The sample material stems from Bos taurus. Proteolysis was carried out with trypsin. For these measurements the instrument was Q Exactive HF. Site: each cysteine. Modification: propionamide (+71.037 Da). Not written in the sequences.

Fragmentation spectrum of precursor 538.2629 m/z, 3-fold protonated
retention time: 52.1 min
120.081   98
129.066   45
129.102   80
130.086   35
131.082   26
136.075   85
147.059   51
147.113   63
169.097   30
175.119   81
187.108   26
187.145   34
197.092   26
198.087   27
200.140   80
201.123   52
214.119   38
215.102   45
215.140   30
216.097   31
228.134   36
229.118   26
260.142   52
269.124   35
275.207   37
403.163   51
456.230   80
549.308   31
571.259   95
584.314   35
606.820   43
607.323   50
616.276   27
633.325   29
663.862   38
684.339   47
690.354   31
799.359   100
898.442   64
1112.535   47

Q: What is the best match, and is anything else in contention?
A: VNCIDVVDLDGSHR - firm

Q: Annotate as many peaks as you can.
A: 175.12 is y(1); 197.09 is b(2)-17; 214.12 is b(2); 403.16 is internal CID; 456.23 is y(4); 571.26 is y(5); 616.28 is b(5); 684.34 is y(6); 898.44 is y(8); 1112.54 is y(10)